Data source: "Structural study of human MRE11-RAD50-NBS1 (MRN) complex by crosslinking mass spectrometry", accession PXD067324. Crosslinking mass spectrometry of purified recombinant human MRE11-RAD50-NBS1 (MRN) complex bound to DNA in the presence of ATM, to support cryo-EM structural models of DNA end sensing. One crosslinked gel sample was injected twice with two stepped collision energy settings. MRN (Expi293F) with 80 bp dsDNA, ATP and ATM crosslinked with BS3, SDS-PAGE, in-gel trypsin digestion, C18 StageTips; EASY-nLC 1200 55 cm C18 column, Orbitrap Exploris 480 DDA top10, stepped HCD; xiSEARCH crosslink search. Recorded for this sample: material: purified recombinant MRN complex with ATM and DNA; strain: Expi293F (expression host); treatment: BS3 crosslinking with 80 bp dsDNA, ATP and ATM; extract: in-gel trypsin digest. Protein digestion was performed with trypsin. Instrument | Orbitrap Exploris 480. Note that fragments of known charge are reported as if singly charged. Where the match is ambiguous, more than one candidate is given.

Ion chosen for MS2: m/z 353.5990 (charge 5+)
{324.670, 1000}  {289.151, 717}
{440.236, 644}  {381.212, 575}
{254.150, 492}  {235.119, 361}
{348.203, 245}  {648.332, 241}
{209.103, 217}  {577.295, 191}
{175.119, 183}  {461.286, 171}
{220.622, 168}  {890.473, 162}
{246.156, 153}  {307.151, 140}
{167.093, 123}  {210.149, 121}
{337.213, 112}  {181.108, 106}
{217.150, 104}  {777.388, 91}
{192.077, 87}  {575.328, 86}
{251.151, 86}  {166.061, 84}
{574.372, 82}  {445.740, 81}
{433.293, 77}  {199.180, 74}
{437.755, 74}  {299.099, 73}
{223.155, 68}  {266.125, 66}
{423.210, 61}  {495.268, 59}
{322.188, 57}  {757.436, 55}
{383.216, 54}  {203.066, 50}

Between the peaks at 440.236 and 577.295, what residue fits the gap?
They sit 137.059 apart, and that matches histidine (H) (residue mass 137.059).

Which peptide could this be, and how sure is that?
LPHIIGGSDLIAHH[+57.0215]AR [very likely, 85%]

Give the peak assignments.
y1+ +R 175.119, y2+ +A 246.156, y3+ +H[+57.0215] 440.236, y3++ 220.622, y4+ +H 577.295, y4++ 289.151, y5+ +A 648.332, y5++ 324.670, y6++ +I 381.212, y7++ +L 437.755, y8++ +D 495.268, b3+ +LPH 348.203, b4+ +I 461.286, b5+ +I 574.372, b9+ 890.473, b9++ 445.740, y3-NH3+ 423.210, b8-H2O+ 757.436, a4+ 433.293, internal AH-CO 181.108, internal SD 203.066, internal AH 209.103, internal HI-CO 223.155, internal PH 235.119, internal HI 251.151, internal H[+57.0215]A 266.125, internal IAH 322.188, internal PHIIGG 575.328

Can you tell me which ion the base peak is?
m/z 324.670 is due to y5++, that is, the last 5 residues (AHHAR), charge 2+.

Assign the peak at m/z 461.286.
m/z 461.286 is identified as b4+, representing the first 4 residues (LPHI), charge 1+.

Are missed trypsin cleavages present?
It has none.